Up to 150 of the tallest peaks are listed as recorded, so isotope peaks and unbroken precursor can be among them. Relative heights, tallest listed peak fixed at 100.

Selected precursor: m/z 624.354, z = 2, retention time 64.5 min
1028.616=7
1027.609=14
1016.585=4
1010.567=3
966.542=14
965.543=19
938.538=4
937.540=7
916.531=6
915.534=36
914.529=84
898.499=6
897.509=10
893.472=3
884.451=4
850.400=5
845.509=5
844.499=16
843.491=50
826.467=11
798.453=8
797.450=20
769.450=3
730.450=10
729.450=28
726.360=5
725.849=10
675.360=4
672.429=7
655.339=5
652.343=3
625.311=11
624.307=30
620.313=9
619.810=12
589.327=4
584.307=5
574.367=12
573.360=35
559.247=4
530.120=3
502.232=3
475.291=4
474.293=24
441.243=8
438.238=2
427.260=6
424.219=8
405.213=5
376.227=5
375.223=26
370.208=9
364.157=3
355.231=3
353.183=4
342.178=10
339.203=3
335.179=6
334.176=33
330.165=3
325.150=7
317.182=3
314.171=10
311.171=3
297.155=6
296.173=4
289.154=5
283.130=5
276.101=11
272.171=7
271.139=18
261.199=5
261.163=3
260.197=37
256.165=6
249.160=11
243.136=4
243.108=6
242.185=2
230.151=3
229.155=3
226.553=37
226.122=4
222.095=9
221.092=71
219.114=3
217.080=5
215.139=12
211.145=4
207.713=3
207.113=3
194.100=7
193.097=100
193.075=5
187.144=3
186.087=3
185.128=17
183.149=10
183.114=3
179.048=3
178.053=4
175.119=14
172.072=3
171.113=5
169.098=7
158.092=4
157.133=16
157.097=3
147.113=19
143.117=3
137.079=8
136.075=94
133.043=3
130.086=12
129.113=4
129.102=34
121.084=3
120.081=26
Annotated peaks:
- 147.11: y1 +K
- 260.20: y2 +L
- 375.22: y3 +D
- 474.29: y4 +V
- 573.36: y5 +V
- 672.43: y6 +V
- 729.45: y7 +G
- 843.49: y8 +N
- 914.53: y9 +A
- 1027.61: y10 +I
- 221.09: b2 +GY
- 334.18: b3 +I
- 405.21: b4 +A
- 129.10: y1-H2O
- 130.09: y1-NH3
- 242.19: y2-H2O
- 826.47: y8-NH3
- 897.51: y9-NH3
- 502.23: b5-NH3
- 559.25: b6-NH3
- 193.10: a2
- 157.10: int. GV
- 157.13: int. IA-CO
- 158.09: int. AN-CO
- 172.07: int. NG
- 185.13: int. IA
- 186.09: int. AN
- 243.11: int. ANG
- 256.17: int. GVV
- 271.14: int. NGV
- 314.17: int. VVD
- 342.18: int. ANGV
- 355.23: int. GVVV
- 370.21: int. NGVV
- 136.08: immonium Y
- 137.08: immonium Y iso1
- 194.10: a2 iso1
- 222.10: b2 iso1
- 261.20: y2 iso1
- 335.18: b3 iso1
- 376.23: y3 iso1
- 574.37: y5 iso1
- 730.45: y7 iso1
- 844.50: y8 iso1
- 845.51: y8 iso2
- 915.53: y9 iso1
- 916.53: y9 iso2
- 1028.62: y10 iso1
Candidate: GYIANGVVVDLK
Certainty: 0.99
Close rivals: nothing close
Calculated monoisotopic mass: 1246.6921 Da
Residues whose order the peaks leave open: G1-Y2

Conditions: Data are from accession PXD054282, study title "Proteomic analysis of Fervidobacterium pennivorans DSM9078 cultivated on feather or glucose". The sample was taken from Fervidobacterium pennivorans DSM 9078. Protein cleavage by trypsin. Spectra were acquired on Orbitrap Exploris 480.